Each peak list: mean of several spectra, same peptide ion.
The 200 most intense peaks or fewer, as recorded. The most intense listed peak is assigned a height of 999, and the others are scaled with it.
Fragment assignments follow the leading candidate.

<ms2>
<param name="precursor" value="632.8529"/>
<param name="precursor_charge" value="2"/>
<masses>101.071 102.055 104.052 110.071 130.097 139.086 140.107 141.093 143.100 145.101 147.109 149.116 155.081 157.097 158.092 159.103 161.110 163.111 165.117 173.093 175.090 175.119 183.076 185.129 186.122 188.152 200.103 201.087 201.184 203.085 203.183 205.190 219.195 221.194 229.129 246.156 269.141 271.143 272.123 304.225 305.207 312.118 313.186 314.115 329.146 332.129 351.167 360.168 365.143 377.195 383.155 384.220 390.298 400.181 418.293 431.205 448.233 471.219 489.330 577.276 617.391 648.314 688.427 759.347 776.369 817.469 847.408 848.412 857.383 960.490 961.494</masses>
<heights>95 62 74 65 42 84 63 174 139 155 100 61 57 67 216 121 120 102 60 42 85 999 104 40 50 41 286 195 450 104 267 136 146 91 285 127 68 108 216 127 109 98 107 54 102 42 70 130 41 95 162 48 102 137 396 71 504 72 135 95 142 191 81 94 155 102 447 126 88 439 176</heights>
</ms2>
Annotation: 175.119 (y1 +R); 246.156 (y2 +A); 377.195 (y3 +M); 448.233 (y4 +A); 577.276 (y5 +E); 648.314 (y6 +A); 776.369 (y7 +Q); 847.408 (y8 +A); 418.293 (b1 +(+304.21)-I); 489.330 (b2 +A); 617.391 (b3 +Q); 688.427 (b4 +A); 817.469 (b5 +E); 158.092 (y1-NH3); 229.129 (y2-NH3); 360.168 (y3-NH3); 431.205 (y4-NH3); 759.347 (y7-NH3); 390.298 (a1); 173.093 (internal-AE-CO); 175.090 (internal-AM-CO); 183.076 (internal-AE-H2O); 200.103 (internal-AQ); 201.087 (internal-AE); 203.085 (internal-AM); 271.143 (internal-AQA); 272.123 (internal-AEA); 314.115 (internal-EAM-H2O); 329.146 (internal-QAE); 332.129 (internal-EAM); 400.181 (internal-AQAE); 101.071 (Imm-Q); 102.055 (Imm-E); 104.052 (Imm-M); 305.207 (tag ion); 848.412 (y8+i)
Candidate: (+304.21)-IAQAEAMAR
How sure: 99%
Other candidates: -
Modifications: an iTRAQ 8-plex tag on the N-terminus | Molecular formula: C46[13C]7H93N16[15N]O16S | Bond coverage: 8 of 8 | From protein: Small ribosomal subunit protein bS1c (RPS1, Q93VC7) | Protein's organism: Arabidopsis thaliana | Residues the ladder does not order: none

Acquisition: Species: Arabidopsis thaliana. The technique used to fragment the peptides was HCD.